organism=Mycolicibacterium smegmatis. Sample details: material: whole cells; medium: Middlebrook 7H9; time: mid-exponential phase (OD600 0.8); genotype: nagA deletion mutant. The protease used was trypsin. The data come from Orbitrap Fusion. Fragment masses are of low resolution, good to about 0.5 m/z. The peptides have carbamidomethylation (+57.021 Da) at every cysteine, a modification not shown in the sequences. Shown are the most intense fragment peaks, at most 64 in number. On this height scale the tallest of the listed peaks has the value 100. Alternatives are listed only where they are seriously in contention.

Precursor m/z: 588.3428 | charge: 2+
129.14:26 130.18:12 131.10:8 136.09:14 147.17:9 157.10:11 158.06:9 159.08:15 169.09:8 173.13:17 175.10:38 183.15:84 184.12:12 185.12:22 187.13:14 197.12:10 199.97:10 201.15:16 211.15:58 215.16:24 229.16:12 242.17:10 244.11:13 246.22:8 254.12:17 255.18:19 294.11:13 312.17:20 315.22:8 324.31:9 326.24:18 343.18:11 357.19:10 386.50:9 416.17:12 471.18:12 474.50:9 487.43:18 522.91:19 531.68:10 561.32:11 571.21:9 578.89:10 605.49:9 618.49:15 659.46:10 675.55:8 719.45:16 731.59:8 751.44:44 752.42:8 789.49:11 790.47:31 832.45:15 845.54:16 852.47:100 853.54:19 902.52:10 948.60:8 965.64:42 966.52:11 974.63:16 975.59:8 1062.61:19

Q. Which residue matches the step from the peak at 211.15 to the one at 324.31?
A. Observed difference: 113.16. Matching residue: leucine or isoleucine (L/I). Residue mass: 113.08.

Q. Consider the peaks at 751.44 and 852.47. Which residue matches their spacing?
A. The residue matching the gap of 101.03 is threonine (T), residue mass 101.05.

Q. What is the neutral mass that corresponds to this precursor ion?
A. The calculation (m/z − 1.00728) × 2 returns 1174.671 Da.

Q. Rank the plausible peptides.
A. LPLTYTIQAR
Estimated probability: 99%

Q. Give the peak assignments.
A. 136.09 imm. Y, 157.10 y1-H2O, 175.10 y1, 183.15 a2, 211.15 b2, 229.16 y2-NH3, 246.22 y2, 324.31 b3, 357.19 y3-NH3, 487.43 y4, 751.44 y6, 752.42 y6 iso1, 852.47 y7, 853.54 y7 iso1, 902.52 a8, 948.60 y8-NH3, 965.64 y8, 966.52 y8 iso1, 1062.61 y9